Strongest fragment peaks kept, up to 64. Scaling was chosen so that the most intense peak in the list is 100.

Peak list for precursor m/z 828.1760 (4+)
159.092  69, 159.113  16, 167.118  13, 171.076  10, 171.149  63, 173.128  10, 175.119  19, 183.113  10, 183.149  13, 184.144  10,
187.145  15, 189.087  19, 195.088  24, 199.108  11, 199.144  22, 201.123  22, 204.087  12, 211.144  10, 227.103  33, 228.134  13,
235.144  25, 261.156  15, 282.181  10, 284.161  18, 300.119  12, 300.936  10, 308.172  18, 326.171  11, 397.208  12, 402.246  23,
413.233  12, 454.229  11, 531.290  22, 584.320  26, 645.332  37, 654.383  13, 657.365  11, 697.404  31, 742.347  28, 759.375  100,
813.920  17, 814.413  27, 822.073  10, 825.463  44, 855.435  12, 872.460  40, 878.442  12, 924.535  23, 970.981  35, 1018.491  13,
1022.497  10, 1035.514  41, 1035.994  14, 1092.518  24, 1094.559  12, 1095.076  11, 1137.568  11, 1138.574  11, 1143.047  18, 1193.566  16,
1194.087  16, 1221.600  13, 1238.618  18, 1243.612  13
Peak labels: 261.16 is y2 +NK, 814.41 is y7, 1137.57 is y10 +SHV, 1238.62 is y11 +T, 813.92 is y14^2 +FQI, 970.98 is y17^2 +GEQ, 1092.52 is y19^2 +NE, 1143.05 is y20^2 +T, 1193.57 is y21^2 +T, 195.09 is b2 +GH, 308.17 is b3 +L, 584.32 is b5 +LY, 697.40 is b6 +L, 825.46 is b7 +Q, 413.23 is b7^2, 924.54 is b8 +V, 1221.60 is y11-17, 1138.57 is y10 M+1
Interpretation: GHLLYLQVTTNEGEQFQITSHVSGFYVNK (0.90)
Formula: C150H225N39O46; Precursor error: +8.5 ppm; Bond coverage: 14 of 28

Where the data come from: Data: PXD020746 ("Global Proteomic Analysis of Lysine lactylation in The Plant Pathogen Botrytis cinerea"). The sample: organism: Botrytis cinerea; strain: B05.10; material: mycelium; genotype: wild type; medium: YEPD; extract: anti-lactyllysine enriched tryptic peptides. The proteins underwent trypsin digestion. Recorded with HCD fragmentation (instrument: Q Exactive HF).